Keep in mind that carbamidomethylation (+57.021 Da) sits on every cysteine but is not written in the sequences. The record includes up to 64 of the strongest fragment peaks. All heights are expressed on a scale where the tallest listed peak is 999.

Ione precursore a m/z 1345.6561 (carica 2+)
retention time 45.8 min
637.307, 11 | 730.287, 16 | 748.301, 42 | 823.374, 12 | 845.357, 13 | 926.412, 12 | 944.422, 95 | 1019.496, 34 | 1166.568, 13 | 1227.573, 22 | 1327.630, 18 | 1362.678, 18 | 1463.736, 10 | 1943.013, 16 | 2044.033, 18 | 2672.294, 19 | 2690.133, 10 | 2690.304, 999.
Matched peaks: 637.307 [y4]; 730.287 [b7-H2O]; 748.301 [b7]; 823.374 [y6]; 845.357 [b8]; 926.412 [b9-H2O]; 944.422 [b9]; 1019.496 [y8]; 1166.568 [y9]; 1227.573 [b12]; 1362.678 [y11]; 1463.736 [y12]; 1943.013 [y17]; 2044.033 [y18]; 2690.304 [precursor]
Suggested sequence: VSTDEDTPVPSVTPVFPVADWFER
Certainty: 0.90
Not ruled out: none
Modifications: none
Chemical formula: C123H180N28O40
Theoretical neutral mass: 2689.2912 Da
Bonds covered: 10 of 23
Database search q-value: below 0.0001
Taxon: Caulobacter vibrioides
Stretches of unproven order: V1-D6, P10-V12, P14-V15, P17-V18, A19-D20, W21-R24

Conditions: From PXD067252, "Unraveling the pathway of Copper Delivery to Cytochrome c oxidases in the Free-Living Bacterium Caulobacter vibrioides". The analysed material came from Caulobacter vibrioides NA1000. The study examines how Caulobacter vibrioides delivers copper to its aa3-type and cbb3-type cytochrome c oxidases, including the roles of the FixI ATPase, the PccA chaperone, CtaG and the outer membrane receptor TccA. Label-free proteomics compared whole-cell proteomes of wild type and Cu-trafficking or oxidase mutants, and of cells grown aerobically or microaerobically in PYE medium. The sample: strain: NA1000; material: whole cells. Protease: trypsin. Tandem mass spectra were obtained on timsTOF Pro.